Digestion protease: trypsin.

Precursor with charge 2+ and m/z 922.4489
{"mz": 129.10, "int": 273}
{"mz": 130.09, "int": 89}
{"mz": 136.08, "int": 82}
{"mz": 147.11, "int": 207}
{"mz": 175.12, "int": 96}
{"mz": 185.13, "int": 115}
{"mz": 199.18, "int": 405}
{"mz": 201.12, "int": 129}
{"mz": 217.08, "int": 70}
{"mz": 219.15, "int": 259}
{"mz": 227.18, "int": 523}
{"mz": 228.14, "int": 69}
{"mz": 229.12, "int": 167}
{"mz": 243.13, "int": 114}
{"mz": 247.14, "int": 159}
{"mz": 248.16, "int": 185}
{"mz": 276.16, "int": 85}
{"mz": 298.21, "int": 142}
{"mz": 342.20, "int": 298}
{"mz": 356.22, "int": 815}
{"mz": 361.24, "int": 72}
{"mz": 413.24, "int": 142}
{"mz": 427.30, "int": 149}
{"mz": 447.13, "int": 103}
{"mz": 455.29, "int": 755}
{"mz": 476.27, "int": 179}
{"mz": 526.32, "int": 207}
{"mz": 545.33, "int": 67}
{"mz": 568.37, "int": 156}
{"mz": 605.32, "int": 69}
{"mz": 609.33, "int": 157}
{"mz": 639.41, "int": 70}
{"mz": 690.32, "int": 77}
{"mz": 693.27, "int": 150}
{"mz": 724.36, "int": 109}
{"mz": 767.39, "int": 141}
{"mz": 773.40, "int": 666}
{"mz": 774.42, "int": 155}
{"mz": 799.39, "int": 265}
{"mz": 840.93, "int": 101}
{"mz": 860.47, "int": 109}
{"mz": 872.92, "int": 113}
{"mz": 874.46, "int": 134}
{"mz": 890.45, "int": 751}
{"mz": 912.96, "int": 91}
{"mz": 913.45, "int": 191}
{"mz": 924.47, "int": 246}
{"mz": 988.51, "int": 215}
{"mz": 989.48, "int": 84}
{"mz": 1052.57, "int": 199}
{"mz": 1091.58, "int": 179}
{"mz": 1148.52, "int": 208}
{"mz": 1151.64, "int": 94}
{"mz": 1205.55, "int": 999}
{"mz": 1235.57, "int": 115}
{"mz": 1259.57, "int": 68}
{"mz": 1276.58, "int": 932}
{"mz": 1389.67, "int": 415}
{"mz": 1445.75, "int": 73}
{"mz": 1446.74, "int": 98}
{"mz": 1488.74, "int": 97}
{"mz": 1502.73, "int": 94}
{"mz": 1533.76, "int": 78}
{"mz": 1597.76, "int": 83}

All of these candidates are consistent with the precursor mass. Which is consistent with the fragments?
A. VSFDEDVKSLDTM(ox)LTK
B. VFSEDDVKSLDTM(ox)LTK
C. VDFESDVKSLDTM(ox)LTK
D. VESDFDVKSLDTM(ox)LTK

Best fit: B

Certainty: fairly high
Assignments: 147.11 is y1; 248.16 is y2; 361.24 is y3; 609.33 is y5; 724.36 is y6; 924.47 is y8; 1052.57 is y9; 1151.64 is y10; 1597.76 is y14; 799.39 is y14++; 872.92 is y15++; 247.14 is b2; 693.27 is b6; 1235.57 is b11; 129.10 is y1-H2O; 130.09 is y1-NH3; 545.33 is y5-CH4SO; 860.47 is y8-CH4SO; 1533.76 is y14-CH4SO; 767.39 is y14-CH4SO++; 840.93 is y15-CH4SO++; 219.15 is a2; 890.45 is prec-CH4SO++; 913.45 is prec-H2O++